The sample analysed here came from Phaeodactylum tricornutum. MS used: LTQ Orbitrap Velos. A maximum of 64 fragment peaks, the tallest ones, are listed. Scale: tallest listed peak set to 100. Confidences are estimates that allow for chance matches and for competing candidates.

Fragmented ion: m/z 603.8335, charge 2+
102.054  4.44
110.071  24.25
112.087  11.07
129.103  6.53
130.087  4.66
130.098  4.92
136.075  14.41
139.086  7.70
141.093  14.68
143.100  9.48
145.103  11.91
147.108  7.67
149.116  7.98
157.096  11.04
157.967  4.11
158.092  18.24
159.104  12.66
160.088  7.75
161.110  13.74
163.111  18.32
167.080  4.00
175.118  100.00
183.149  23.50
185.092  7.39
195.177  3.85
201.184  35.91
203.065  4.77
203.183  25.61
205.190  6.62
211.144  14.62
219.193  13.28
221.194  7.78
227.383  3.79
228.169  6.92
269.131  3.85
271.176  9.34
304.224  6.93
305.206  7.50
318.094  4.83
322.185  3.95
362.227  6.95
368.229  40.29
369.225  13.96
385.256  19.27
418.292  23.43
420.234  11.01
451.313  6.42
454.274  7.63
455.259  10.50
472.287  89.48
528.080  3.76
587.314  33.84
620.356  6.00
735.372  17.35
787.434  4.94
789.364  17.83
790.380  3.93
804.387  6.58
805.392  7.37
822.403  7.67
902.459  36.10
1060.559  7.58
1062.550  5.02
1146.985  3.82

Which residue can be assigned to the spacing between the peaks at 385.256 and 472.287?
The gap amounts to 87.031; the matching residue is serine (S) at residue mass 87.032.

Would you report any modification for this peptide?
Yes, it is modified: an iTRAQ 8-plex tag on the N-terminus.

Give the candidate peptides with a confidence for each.
[iTRAQ8plex]-LSDDSPLR
Probability: 99%

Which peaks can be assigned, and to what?
175.118 -> y1, 472.287 -> y4, 368.229 -> y3-17, 587.314 -> y5, 183.149 -> internal PL-28, 418.292 -> b1, 385.256 -> y3, 158.092 -> y1-17, 789.364 -> y7, 735.372 -> b4, 211.144 -> internal PL, 369.225 -> y3-17 iso1, 112.087 -> immonium R-17, 157.096 -> internal SP-28, 455.259 -> y4-17, 271.176 -> y2-17, 822.403 -> b5, 454.274 -> y4-18, 185.092 -> internal SP, 804.387 -> b5-18, 620.356 -> b3, 318.094 -> internal SDD, 203.065 -> internal SD, 167.080 -> internal SP-18, 790.380 -> y7 iso1

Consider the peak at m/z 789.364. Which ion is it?
Assignment for m/z 789.364: y7, i.e. the last 7 residues (SDDSPLR), charge 1+.

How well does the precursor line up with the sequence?
Theory gives m/z 603.8352; the error is then -2.8 ppm.

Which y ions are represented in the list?
y1, y3, y4, y5 and y7.